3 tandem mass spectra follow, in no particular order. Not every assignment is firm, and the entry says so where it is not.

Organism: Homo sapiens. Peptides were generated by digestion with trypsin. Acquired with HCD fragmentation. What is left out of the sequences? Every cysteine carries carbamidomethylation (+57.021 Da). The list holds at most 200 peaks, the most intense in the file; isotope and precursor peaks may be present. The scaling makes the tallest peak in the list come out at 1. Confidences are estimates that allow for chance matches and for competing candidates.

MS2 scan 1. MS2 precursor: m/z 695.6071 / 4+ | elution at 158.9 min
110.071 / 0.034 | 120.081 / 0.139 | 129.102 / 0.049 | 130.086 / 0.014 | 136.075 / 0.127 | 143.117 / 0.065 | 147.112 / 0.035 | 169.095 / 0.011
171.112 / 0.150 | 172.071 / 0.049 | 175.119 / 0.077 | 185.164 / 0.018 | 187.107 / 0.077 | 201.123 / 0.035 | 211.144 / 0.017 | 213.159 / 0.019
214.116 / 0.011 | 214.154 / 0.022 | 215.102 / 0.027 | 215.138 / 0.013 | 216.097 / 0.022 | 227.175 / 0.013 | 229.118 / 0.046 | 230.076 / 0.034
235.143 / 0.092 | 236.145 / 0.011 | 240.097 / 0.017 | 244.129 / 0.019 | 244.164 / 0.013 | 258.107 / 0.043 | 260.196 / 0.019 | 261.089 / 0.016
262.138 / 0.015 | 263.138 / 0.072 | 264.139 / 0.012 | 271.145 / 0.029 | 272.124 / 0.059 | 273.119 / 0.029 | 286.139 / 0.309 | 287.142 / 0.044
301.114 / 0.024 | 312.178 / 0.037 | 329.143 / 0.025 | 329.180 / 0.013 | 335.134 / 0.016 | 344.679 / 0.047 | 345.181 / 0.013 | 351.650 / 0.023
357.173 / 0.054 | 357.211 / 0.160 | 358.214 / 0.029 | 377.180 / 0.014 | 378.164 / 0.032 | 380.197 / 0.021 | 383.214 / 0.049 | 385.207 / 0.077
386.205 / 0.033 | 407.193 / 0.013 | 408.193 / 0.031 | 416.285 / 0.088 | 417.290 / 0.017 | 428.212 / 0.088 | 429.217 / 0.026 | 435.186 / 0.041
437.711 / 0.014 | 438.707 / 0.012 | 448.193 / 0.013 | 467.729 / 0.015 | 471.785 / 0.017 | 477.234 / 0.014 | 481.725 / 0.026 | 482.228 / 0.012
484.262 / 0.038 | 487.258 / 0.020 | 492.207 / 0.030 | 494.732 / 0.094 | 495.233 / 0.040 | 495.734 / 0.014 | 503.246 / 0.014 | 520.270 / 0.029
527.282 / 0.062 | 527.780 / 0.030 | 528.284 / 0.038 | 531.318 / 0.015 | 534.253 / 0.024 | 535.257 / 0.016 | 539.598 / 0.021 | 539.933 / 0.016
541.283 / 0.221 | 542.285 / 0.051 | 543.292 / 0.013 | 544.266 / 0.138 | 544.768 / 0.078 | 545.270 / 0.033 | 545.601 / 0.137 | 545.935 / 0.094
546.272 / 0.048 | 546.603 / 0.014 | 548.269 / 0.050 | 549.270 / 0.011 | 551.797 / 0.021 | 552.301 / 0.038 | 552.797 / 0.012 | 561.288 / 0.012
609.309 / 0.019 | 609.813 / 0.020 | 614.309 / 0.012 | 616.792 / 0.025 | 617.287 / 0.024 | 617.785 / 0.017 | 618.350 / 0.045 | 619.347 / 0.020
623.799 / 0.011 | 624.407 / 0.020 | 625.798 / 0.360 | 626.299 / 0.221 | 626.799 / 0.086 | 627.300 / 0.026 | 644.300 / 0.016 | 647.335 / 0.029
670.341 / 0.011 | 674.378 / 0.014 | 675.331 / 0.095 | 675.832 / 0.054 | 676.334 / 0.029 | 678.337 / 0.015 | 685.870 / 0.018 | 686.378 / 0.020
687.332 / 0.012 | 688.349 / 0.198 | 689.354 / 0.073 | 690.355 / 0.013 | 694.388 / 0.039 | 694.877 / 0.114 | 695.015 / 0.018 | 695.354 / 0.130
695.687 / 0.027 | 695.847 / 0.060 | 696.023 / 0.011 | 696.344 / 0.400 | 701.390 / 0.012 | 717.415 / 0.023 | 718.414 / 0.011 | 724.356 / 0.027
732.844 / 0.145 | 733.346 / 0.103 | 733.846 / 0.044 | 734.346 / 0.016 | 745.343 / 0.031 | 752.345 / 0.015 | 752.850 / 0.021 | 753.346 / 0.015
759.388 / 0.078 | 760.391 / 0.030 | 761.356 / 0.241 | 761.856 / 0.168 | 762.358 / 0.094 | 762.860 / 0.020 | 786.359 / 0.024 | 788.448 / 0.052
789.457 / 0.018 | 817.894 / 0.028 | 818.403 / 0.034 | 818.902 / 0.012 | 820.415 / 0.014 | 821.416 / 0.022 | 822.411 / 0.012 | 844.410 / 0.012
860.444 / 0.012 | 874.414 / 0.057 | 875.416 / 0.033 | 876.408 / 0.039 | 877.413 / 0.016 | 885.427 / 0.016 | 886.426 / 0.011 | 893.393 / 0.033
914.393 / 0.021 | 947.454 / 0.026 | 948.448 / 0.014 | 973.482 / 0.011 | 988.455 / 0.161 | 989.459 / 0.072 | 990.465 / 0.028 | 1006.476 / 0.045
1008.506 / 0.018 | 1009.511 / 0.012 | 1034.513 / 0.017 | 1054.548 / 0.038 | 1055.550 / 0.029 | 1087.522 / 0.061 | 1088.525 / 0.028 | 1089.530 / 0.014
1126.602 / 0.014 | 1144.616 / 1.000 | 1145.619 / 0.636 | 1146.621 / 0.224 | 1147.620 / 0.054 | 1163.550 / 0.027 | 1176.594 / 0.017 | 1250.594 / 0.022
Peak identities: y1 at 175.119, y2 at 312.178, y3 at 383.214, y4 at 484.262, y5 at 541.283, y5²⁺ at 271.145, y6 at 688.349, y6²⁺ at 344.679, y7 at 759.388, y7²⁺ at 380.197, y8 at 874.414, y8²⁺ at 437.711, y9 at 988.455, y9²⁺ at 494.732, y10 at 1087.522, y10²⁺ at 544.266, y11 at 1250.594, y11²⁺ at 625.798, y12²⁺ at 675.331, y13²⁺ at 732.844, y14²⁺ at 761.356, y15²⁺ at 817.894, y15³⁺ at 545.601, b4 at 503.246, y5-H2O²⁺ at 262.138, y6-H2O at 670.341, y11-H2O²⁺ at 616.792, y14-H2O²⁺ at 752.345, y18-NH3²⁺ at 973.482, internal GDV at 272.124, internal LGD at 286.139, internal NDA at 301.114, internal VND at 329.143, internal YVN at 377.180, internal DVY at 378.164, internal LGDV at 385.207, internal GDVY at 435.186, internal DVYV at 477.234, internal YVND at 492.207, Imm-H at 110.071, Imm-F at 120.081, Imm-Y at 136.075, internal LGD 13C at 287.142, y6²⁺ 13C at 345.181, y9²⁺ 13C at 495.233, y9²⁺ 13C2 at 495.734, y5 13C at 542.285, y5 13C2 at 543.292, y10²⁺ 13C at 544.768, y10²⁺ 13C2 at 545.270, y15³⁺ 13C at 545.935, y15³⁺ 13C2 at 546.272, y15³⁺ 13C3 at 546.603, y11²⁺ 13C at 626.299, y11²⁺ 13C2 at 626.799, y11²⁺ 13C3 at 627.300, y12²⁺ 13C at 675.832, y12²⁺ 13C2 at 676.334, y6 13C at 689.354, y6 13C2 at 690.355, y13²⁺ 13C at 733.346, y13²⁺ 13C2 at 733.846, y13²⁺ 13C3 at 734.346, y14-H2O²⁺ 13C at 752.850, y14-H2O²⁺ 13C2 at 753.346, y7 13C at 760.391, y14²⁺ 13C at 761.856, y14²⁺ 13C2 at 762.358, y14²⁺ 13C3 at 762.860, y15²⁺ 13C at 818.403, y15²⁺ 13C2 at 818.902, y8 13C at 875.416, y9 13C at 989.459, y9 13C2 at 990.465, y10 13C at 1088.525, y10 13C2 at 1089.530
Proposed sequence: (ac)-IEAFRASLSKLGDVYVNDAFGTAHR
Conf.: almost certain, 99%
Order not fixed by the main ion series: I1-F4, R5-K10

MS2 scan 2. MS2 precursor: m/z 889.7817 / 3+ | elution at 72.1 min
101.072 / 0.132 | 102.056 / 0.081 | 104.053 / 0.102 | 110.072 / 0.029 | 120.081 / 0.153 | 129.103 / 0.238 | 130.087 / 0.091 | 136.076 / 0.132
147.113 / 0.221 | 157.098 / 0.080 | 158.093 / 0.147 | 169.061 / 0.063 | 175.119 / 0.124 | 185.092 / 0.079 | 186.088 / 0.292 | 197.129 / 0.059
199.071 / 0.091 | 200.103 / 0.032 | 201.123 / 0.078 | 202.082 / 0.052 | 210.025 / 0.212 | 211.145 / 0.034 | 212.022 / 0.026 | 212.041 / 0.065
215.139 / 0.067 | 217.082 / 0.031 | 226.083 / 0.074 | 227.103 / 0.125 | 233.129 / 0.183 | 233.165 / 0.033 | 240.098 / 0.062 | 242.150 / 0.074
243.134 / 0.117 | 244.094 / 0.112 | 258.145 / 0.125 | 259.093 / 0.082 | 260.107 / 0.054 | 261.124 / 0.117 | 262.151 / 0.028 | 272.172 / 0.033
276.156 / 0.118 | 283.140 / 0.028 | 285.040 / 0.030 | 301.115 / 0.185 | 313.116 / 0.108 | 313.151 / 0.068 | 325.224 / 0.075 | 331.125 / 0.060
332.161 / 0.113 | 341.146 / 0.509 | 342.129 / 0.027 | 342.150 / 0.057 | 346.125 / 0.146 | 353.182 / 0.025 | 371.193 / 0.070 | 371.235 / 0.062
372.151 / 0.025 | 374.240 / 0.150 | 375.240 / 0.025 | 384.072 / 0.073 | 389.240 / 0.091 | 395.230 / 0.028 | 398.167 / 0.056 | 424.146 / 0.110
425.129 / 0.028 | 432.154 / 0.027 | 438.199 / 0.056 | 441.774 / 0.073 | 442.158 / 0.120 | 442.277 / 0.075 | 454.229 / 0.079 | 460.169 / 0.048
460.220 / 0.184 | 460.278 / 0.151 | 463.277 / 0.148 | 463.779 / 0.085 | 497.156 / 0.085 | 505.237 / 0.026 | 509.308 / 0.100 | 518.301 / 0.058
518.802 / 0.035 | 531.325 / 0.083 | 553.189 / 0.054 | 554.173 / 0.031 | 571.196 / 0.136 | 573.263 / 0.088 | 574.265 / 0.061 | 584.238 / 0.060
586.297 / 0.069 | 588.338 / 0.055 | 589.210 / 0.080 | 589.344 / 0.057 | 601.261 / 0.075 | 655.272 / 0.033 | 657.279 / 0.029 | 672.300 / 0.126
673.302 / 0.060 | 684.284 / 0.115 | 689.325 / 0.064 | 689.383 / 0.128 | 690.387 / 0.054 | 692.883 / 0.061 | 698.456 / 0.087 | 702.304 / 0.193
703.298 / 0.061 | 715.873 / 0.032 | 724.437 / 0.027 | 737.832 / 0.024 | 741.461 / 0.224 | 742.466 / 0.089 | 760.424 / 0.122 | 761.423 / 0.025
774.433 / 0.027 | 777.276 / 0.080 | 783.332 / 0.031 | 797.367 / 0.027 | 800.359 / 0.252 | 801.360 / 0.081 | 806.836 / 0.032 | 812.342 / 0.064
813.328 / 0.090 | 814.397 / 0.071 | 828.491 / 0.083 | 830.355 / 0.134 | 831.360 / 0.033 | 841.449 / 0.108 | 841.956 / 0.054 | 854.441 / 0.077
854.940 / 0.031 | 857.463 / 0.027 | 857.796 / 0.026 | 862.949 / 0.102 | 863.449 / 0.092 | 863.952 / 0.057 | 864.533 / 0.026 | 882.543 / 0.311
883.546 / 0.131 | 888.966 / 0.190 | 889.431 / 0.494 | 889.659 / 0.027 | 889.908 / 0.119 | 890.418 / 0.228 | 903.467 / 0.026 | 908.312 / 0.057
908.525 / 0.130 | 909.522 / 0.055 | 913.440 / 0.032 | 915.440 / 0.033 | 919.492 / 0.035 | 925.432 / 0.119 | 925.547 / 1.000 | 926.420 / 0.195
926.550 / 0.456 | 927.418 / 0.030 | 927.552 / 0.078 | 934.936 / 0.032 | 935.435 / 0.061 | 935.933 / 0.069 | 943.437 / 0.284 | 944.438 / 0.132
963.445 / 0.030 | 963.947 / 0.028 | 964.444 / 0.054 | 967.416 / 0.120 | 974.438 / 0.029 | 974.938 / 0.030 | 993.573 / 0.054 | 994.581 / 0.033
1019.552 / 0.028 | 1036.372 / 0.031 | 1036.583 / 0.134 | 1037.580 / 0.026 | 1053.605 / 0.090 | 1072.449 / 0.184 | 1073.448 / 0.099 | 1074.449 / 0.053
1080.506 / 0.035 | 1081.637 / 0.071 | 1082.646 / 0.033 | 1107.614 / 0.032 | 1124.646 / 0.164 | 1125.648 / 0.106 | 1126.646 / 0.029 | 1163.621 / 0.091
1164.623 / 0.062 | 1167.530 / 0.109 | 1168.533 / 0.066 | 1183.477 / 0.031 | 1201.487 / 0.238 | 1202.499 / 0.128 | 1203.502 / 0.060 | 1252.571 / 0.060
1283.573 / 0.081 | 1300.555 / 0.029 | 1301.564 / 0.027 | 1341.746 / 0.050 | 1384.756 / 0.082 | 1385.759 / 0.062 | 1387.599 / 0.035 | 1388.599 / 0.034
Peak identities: y1 at 147.113, y3 at 374.240, y4 at 531.325, y6 at 741.461, y6²⁺ at 371.235, y7 at 828.491, y8 at 925.547, y8²⁺ at 463.277, y9 at 1053.605, y10 at 1124.646, y12 at 1384.756, y12²⁺ at 692.883, y15²⁺ at 862.949, y16²⁺ at 919.492, b2 at 244.094, b3 at 331.125, b4 at 460.169, b5 at 589.210, b7 at 830.355, b8 at 943.437, b11 at 1283.573, y1-H2O at 129.103, y1-NH3 at 130.087, y6-NH3 at 724.437, y8-NH3 at 908.525, y9-NH3 at 1036.583, y9-H2O²⁺ at 518.301, y10-NH3 at 1107.614, y15-NH3²⁺ at 854.441, b2-H2O at 226.083, b3-H2O at 313.116, b4-H2O at 442.158, b5-H2O at 571.196, b6-H2O at 684.284, b7-H2O at 812.342, b7-NH3 at 813.328, b8-H2O at 925.432, a1 at 102.056, a8 at 915.440, internal QPS at 313.151, internal PYA at 332.161, internal PEN at 341.146, internal SEE at 346.125, internal ELQ-H2O at 353.182, internal ELQ at 371.193, internal PSPI at 395.230, internal PENP at 438.199, internal LPEN at 454.229, internal PYAQ at 460.220, internal PENPY at 601.261, internal PENPYA at 672.300, Imm-Q at 101.072, Imm-Y at 136.076, internal PEN 13C at 342.150, y3 13C at 375.240, y8²⁺ 13C at 463.779, y9-H2O²⁺ 13C at 518.802, internal PENPYA 13C at 673.302, y6 13C at 742.466, b7 13C at 831.360, y15-NH3²⁺ 13C at 854.940, y15²⁺ 13C at 863.449, y15²⁺ 13C2 at 863.952, y8-NH3 13C at 909.522, y8 13C at 926.550, y8 13C2 at 927.552, b8 13C at 944.438, y9-NH3 13C at 1037.580, y10 13C at 1125.648, y10 13C2 at 1126.646, y12 13C at 1385.759
Proposed sequence: ENSEELQLPENPYAQPSPIR(cit)NLK
Conf.: about even, 55%
Lower-ranked matches: ENSEELQLPENPYAQPSPIRN(deam)LK, about even, 45%
The site of the modification is ambiguous.

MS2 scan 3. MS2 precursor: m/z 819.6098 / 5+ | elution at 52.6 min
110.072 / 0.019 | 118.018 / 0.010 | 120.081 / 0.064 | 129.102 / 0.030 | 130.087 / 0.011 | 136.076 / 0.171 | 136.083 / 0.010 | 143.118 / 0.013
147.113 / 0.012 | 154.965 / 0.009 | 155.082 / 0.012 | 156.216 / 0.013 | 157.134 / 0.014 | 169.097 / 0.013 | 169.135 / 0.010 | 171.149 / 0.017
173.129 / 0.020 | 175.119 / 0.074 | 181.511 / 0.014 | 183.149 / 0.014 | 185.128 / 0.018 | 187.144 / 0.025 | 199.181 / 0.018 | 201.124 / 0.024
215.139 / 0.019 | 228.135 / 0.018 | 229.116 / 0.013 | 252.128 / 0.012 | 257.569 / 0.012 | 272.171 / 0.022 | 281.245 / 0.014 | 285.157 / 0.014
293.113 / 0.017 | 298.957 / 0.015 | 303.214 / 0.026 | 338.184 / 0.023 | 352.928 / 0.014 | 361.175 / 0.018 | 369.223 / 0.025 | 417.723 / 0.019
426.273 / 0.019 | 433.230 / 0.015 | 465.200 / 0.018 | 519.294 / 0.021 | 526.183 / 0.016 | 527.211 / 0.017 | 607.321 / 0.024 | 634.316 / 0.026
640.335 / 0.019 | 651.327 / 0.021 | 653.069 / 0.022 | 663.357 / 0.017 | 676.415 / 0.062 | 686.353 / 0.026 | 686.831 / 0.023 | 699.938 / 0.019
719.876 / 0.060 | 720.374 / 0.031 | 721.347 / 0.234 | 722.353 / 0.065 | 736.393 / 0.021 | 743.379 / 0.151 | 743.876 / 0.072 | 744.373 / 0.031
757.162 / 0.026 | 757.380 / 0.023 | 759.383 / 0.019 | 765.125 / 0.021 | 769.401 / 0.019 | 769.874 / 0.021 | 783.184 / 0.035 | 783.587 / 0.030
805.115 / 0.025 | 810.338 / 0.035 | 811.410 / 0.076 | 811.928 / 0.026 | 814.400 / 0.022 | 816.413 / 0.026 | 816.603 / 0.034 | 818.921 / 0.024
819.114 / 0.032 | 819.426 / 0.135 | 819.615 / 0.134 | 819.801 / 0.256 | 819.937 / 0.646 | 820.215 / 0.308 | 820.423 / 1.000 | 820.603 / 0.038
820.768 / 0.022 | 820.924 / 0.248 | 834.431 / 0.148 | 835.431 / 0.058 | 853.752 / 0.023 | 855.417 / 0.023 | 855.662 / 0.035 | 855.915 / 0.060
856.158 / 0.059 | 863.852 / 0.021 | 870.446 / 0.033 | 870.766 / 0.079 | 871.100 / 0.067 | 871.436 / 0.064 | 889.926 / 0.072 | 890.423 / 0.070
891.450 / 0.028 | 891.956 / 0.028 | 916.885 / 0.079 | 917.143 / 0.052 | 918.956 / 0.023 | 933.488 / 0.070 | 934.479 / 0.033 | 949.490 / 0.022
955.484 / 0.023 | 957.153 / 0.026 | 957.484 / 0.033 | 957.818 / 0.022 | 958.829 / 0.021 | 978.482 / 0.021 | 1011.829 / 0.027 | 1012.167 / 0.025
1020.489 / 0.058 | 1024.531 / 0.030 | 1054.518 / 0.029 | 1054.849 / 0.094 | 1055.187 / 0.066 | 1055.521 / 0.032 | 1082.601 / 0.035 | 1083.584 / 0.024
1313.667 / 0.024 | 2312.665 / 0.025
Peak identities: y1 at 175.119, y2 at 303.214, y4 at 519.294, y5 at 634.316, y6 at 721.347, y6²⁺ at 361.175, y7 at 834.431, y7²⁺ at 417.723, y8 at 933.488, y14²⁺ at 769.401, y23³⁺ at 870.446, b2 at 185.128, b4 at 426.273, b6 at 676.415, b13²⁺ at 743.379, b16²⁺ at 891.450, b17²⁺ at 955.484, b26³⁺ at 957.153, b28³⁺ at 1054.518, y7-H2O at 816.413, a2 at 157.134, p⁵⁺ at 819.615, internal LS-CO at 173.129, internal LS at 201.124, internal DL at 229.116, internal YE at 293.113, Imm-H at 110.072, Imm-F at 120.081, Imm-Y at 136.076, y6 13C at 722.353, b13²⁺ 13C at 743.876, b13²⁺ 13C2 at 744.373, y7 13C at 835.431, b16²⁺ 13C at 891.956, b26³⁺ 13C at 957.484, b26³⁺ 13C2 at 957.818, b28³⁺ 13C at 1054.849, b28³⁺ 13C2 at 1055.187, b28³⁺ 13C3 at 1055.521
Proposed sequence: LALQLHPDRNPDDPQAQEKFQDLGAAYEVLSDSEKR
Conf.: highly likely, 90%
Order not fixed by the main ion series: L1-A2, L3-Q4, L5-H6, P7-D13, P14-A16, E18-D22, L23-A26, Y27-E28, S33-E34